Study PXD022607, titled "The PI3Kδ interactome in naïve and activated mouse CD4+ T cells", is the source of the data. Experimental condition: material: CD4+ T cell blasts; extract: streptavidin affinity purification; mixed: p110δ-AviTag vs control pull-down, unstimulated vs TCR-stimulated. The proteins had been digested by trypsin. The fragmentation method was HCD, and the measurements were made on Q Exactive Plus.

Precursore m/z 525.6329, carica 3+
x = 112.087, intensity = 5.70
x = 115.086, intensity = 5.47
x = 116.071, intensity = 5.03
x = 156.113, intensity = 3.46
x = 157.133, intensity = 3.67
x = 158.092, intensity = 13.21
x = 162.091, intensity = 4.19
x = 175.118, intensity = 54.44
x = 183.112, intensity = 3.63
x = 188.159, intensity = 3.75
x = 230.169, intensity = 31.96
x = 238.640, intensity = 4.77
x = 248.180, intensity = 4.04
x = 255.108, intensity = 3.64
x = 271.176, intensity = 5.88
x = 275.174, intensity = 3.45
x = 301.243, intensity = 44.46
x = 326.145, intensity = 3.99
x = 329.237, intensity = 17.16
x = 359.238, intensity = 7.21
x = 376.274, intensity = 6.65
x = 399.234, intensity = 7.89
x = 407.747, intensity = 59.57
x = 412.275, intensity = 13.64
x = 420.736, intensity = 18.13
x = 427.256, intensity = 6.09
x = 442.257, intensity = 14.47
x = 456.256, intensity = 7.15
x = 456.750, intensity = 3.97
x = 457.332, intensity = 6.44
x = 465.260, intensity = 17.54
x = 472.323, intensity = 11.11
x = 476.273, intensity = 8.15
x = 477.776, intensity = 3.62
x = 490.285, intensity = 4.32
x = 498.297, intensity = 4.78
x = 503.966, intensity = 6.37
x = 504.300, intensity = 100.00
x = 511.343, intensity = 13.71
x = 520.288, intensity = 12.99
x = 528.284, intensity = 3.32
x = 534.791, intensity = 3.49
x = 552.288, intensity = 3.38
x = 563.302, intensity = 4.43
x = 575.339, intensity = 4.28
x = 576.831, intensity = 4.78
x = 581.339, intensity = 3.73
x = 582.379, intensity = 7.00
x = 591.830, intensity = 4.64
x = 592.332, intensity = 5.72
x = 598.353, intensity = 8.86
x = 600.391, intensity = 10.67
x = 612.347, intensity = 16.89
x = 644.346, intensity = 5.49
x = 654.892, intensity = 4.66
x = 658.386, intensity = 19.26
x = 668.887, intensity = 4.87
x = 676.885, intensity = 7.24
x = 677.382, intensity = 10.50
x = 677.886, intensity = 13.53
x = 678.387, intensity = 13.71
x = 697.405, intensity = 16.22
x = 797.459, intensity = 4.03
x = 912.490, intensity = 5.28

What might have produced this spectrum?
(tmt)-VM(ox)VAN(deam)RGEIAIR [99%]

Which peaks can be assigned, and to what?
precursor-CH4SO³⁺ (504.300), y7²⁺ (407.747), y1 (175.118), a1 (301.243), cleaved tag (230.169), y6 (658.386), y8²⁺ (465.260), b1 (329.237), b5-CH4SO (697.405), b3-CH4SO (511.343), b2-CH4SO (412.275), y1-NH3 (158.092), y4 (472.323), b2 (476.273), y7-NH3²⁺ (399.234), y3 (359.238), y8-H2O²⁺ (456.256), b4-CH4SO (582.379), internal-EIAI (427.256), y2-NH3 (271.176), imm. R-NH3 (112.087), b10²⁺ (644.346), y8-NH3 (912.490), b3 (575.339), y7-NH3 (797.459), y8-NH3²⁺ (456.750), b8²⁺ (552.288)

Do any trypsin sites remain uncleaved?
missed=1; after R6.

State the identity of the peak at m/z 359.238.
That's y3 at m/z 359.238, in other words the last 3 residues (AIR), charge 1+.

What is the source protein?
Pyruvate carboxylase, mitochondrial (Pc, Q05920), residues 40 to 51; number of other genes with the same peptide: 1.